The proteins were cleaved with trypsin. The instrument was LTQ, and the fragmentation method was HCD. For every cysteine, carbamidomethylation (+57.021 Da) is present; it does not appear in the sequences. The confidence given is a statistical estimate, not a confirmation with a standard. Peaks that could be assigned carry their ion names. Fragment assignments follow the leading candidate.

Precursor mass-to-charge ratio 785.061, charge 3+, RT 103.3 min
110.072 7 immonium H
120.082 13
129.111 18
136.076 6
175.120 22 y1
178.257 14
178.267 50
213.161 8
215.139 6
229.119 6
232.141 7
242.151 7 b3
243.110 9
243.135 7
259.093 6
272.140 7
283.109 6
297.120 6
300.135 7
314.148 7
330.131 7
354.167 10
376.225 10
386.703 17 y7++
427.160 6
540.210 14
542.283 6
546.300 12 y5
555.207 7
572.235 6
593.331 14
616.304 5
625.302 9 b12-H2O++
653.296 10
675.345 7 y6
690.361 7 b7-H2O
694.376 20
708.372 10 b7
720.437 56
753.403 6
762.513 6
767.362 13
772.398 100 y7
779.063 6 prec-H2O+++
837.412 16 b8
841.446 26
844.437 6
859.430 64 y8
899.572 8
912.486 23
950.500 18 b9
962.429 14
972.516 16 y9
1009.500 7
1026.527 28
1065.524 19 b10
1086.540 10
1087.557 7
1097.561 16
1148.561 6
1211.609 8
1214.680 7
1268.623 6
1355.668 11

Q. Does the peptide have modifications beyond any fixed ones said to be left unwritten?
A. No, there is none to report.

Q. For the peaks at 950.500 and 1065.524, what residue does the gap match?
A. Subtraction gives 115.024, which matches the residue mass of aspartate (D) (115.027).

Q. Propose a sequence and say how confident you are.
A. {"GLAEHTVEIDTTNLSPEQTAAR": "near certain, 99%"}

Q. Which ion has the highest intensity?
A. The annotation at m/z 772.398 is y7, which stands for the last 7 residues (PEQTAAR), charge 1+.